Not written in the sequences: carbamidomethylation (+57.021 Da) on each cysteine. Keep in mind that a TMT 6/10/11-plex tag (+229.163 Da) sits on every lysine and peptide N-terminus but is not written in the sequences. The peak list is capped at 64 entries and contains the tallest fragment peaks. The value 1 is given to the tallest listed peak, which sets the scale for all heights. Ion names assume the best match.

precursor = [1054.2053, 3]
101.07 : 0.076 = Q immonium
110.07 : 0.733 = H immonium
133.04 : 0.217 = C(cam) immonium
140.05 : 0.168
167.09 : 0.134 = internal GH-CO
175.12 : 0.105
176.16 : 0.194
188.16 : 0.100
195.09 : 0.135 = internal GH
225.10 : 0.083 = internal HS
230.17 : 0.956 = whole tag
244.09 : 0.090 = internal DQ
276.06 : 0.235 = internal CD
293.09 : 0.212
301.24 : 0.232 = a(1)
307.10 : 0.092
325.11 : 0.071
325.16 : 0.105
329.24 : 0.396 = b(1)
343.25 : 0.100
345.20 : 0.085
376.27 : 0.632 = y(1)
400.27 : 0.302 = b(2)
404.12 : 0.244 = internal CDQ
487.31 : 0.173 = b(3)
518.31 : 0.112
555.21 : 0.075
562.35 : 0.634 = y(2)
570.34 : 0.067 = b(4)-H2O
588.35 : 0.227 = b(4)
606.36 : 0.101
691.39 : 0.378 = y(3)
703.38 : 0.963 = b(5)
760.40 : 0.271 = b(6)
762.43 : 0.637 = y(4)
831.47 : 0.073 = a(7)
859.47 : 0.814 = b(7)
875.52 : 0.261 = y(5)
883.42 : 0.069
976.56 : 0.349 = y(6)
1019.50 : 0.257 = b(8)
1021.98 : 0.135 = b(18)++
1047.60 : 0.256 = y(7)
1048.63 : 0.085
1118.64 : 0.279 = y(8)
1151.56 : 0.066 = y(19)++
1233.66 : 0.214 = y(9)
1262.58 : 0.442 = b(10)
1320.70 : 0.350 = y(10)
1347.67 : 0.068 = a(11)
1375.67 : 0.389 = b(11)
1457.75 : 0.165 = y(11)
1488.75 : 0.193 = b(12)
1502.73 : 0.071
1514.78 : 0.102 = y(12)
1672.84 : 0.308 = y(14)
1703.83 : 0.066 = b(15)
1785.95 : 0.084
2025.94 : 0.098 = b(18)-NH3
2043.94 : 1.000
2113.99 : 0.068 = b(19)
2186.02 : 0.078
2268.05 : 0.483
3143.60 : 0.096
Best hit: VASTN[+0.9840]GVCDQLIGTGHSDAATIAEWK - confident
Mods: deamidation on N5
Theoretical neutral mass: 3159.5912 Da
Precursor error: +0.9 ppm
Share of listed intensity explained: 79%
Bond coverage: 23 of 25
Protein: Spectrin beta chain (NEMVEDRAFT_v1g165235, A7S1C0)
Protein positions: 1735-1760
Protein's organism: Nematostella vectensis
Order not shown by the fragments: D9-Q10, G13-T14

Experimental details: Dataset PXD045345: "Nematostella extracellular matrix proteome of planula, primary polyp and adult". In terms of species, the sample is from Nematostella vectensis. The sample: material: decellularized mesoglea (extracellular matrix). enzyme=trypsin. Spectra were acquired on Q Exactive.